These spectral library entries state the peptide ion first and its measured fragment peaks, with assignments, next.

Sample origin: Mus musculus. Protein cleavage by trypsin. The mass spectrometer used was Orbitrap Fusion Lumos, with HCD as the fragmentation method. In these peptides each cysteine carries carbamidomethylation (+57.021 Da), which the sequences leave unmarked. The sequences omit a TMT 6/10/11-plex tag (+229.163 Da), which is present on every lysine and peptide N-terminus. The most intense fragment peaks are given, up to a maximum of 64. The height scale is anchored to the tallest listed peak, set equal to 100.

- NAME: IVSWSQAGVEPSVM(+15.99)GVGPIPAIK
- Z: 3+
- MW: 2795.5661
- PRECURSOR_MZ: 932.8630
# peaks
(141.102 3) "internal PA-28"
(155.081 3) "internal GP"
(157.097 3) "internal GV"
(166.086 2)
(167.081 4) "internal PS-18"
(169.097 4) "internal PA"
(178.199 3)
(178.206 2)
(183.149 4)
(185.092 3) "internal PS"
(205.064 4) "internal M(+15.99)G"
(209.092 2)
(230.170 12) "tag ion"
(240.171 2)
(266.150 4) "internal PSV-18"
(276.138 3)
(282.181 2) "internal IPA"
(284.161 3) "internal PSV"
(304.133 6) "internal VM(+15.99)G"
(315.259 5) "a1"
(329.229 6) "y4^2"
(343.254 10) "b1"
(367.198 3)
(376.276 25) "y1"
(395.193 2)
(431.196 5) "internal PSVM(+15.99)"
(442.323 15) "b2"
(470.207 3)
(488.218 3) "internal PSVM(+15.99)G"
(489.360 17) "y2"
(495.293 2)
(501.285 2)
(511.344 2) "b3-18"
(529.355 15) "b3"
(529.796 2)
(559.291 6)
(560.397 10) "y3"
(587.286 2) "internal PSVM(+15.99)GV"
(655.398 2)
(656.447 2)
(657.450 100) "y4"
(687.439 5) "a4"
(697.424 5) "b4-18"
(715.435 12) "b4"
(770.534 3) "y5"
(784.456 4) "b5-18"
(802.467 13) "b5"
(819.493 3)
(867.586 17) "y6"
(902.530 4) "a6"
(912.515 5) "b6-18"
(924.608 31) "y7"
(930.525 17) "b6"
(973.566 2) "a7"
(1001.562 17) "b7"
(1023.677 3) "y8"
(1058.584 36) "b8"
(1080.698 5) "y9"
(1129.657 8) "a9"
(1157.652 22) "b9"
(1163.735 3) "y10-64"
(1258.699 3) "a10"
(1269.677 2) "b10-17"
(1286.695 30) "b10"
Match probability: 99%

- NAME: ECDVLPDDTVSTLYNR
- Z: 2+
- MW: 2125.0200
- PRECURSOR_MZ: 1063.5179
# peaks
(136.076 3) "imm(Y)"
(175.119 8) "y1"
(230.170 15) "tag ion"
(272.135 5) "y2-17"
(276.065 2) "internal CD"
(284.161 2)
(289.162 2) "y2"
(328.114 7) "internal PDD"
(331.218 8) "a1"
(359.213 13) "b1"
(375.134 2) "internal CDV"
(411.151 7)
(418.173 2)
(429.162 5) "internal PDDT"
(435.199 4) "y3-17"
(452.226 3) "y3"
(491.249 5) "a2"
(500.236 2)
(510.220 3)
(519.244 7) "b2"
(528.231 3) "internal PDDTV"
(562.286 7)
(565.310 4) "y4"
(633.268 3)
(634.271 100) "b3"
(637.793 3)
(666.357 4) "y5"
(680.289 2)
(705.344 8) "a4"
(732.352 3)
(733.339 45) "b4"
(753.389 6) "y6"
(811.384 2)
(818.429 8) "a5"
(846.423 56) "b5"
(852.458 4) "y7"
(909.480 5)
(935.495 3) "y8-18"
(936.480 2) "y8-17"
(953.505 41) "y8"
(1024.507 2)
(1041.505 3)
(1050.522 3) "y9-18"
(1051.507 3) "y9-17"
(1054.512 5) "precursor-18^2"
(1058.503 8) "b7"
(1068.532 30) "y9"
(1166.533 2) "y10-17"
(1173.530 11) "b8"
(1183.559 4) "y10"
(1236.588 3)
(1256.568 4) "b9-18"
(1262.602 3) "y11-18"
(1263.587 3) "y11-17"
(1274.578 5) "b9"
(1280.612 42) "y11"
(1373.645 2) "b10"
(1393.696 13) "y12"
(1492.764 18) "y13"
(1607.791 3) "y14"
(1767.823 5) "y15"
(1953.889 2)
(1967.902 3)
(1970.912 4)
Match probability: 99%

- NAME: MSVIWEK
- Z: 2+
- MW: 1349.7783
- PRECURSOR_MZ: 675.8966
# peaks
(159.091 4) "imm(W)"
(173.149 7)
(176.159 3)
(178.201 21)
(186.153 4)
(188.160 4)
(229.167 2)
(230.170 100) "tag ion"
(230.179 2)
(248.181 2)
(315.259 3)
(333.216 17) "a1"
(343.254 2)
(361.211 24) "b1"
(376.276 40) "y1"
(418.231 2)
(420.248 6) "a2"
(430.232 4) "b2-18"
(447.312 2)
(448.243 39) "b2"
(473.328 3)
(487.307 3) "y2-18"
(505.318 23) "y2"
(517.300 2)
(519.316 18) "a3"
(529.301 7) "b3-18"
(533.271 2)
(546.327 2)
(547.311 47) "b3"
(571.366 6)
(632.400 6) "a4"
(660.395 37) "b4"
(667.393 6)
(691.397 33) "y3"
(692.400 39)
(780.478 2)
(803.486 3)
(804.481 21) "y4"
(805.484 29)
(818.476 2) "a5"
(819.482 8)
(846.472 7) "b5"
(847.476 13)
(903.549 4) "y5"
(904.551 10)
(948.522 3)
(973.576 2)
(975.515 7) "b6"
(976.519 20)
(990.581 10) "y6"
(991.584 31)
(993.535 3)
(994.530 6)
(1009.594 3)
(1121.620 3)
(1122.623 15)
(1175.653 2)
(1176.636 2)
(1178.653 2)
(1179.645 4)
(1192.661 4)
(1193.660 36)
(1196.669 46)
(1197.668 46)
Match probability: 99%

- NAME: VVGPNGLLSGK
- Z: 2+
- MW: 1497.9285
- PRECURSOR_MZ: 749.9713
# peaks
(120.081 9)
(136.076 8)
(141.066 6)
(154.947 3)
(160.594 4)
(169.133 5)
(174.797 3)
(175.119 8)
(176.159 4)
(176.934 4)
(178.202 82)
(186.153 4)
(187.144 11)
(188.159 5)
(190.971 4)
(208.591 4)
(215.139 5)
(219.684 4)
(226.336 4)
(230.161 5)
(230.170 100) "tag ion"
(231.914 4)
(248.181 10)
(273.213 4)
(301.244 33) "a1"
(309.069 5)
(316.451 4)
(329.239 55) "b1"
(343.254 7)
(376.276 44) "y1"
(400.275 5)
(400.312 6) "a2"
(428.307 24) "b2"
(433.297 12) "y2"
(473.328 9)
(485.328 15) "b3"
(504.333 7)
(520.330 25) "y3"
(532.333 4)
(564.355 5)
(605.383 8)
(633.414 22) "y4"
(643.974 4)
(676.419 7)
(696.425 8) "b5"
(744.326 5)
(746.497 7) "y5"
(803.523 10) "y6"
(805.370 5)
(809.485 5)
(838.531 5) "a7"
(842.341 5)
(866.530 10) "b7"
(904.496 5)
(979.611 6) "b8"
(1014.614 18) "y8"
(1071.637 32) "y9"
(1165.504 4)
(1170.706 20) "y10"
(1269.775 5)
(1340.818 5)
(1341.808 11)
(1342.809 11)
(1344.818 28)
Match probability: 99%

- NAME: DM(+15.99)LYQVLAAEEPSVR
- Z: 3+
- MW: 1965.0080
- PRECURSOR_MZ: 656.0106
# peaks
(136.075 66) "imm(Y)"
(143.081 4) "internal AA"
(157.133 4) "internal LA-28"
(158.092 4) "y1-17"
(159.113 3)
(173.092 3) "internal AE-28"
(175.119 21) "y1"
(178.203 33)
(181.097 4)
(185.092 4) "internal PS"
(185.128 6) "internal LA"
(200.139 4)
(201.087 5) "internal AE"
(230.170 4) "tag ion"
(246.619 6)
(257.161 5) "y2-17"
(266.150 5) "internal PSV-18"
(284.161 3) "internal PSV"
(292.129 9) "internal YQ"
(330.129 3) "internal AEE"
(344.193 3) "y3-17"
(345.197 13) "b1"
(361.219 3) "y3"
(370.696 7)
(384.694 12)
(400.239 5)
(428.234 8) "b2-64"
(441.245 23) "y4-17"
(448.723 4)
(449.225 4)
(458.272 80) "y4"
(477.324 3)
(492.233 41) "b2"
(498.257 4)
(498.759 4)
(513.323 5)
(541.318 14) "b3-64"
(569.304 4) "y5-18"
(577.322 17) "a3"
(587.315 26) "y5"
(605.317 100) "b3"
(676.387 8)
(698.347 5) "y6-18"
(704.382 18) "b4-64"
(716.357 28) "y6"
(721.409 6)
(740.385 8) "a4"
(768.380 58) "b4"
(785.405 5)
(787.394 46) "y7"
(804.445 8)
(832.440 31) "b5-64"
(858.431 66) "y8"
(868.443 9) "a5"
(896.438 83) "b5"
(904.517 4)
(931.507 10) "b6-64"
(967.512 4) "a6"
(971.515 30) "y9"
(972.518 33) "y9 iso1"
(995.507 24) "b6"
(996.509 26) "b6 iso1"
(1070.584 9) "y10"
(1071.587 13)
Match probability: 99%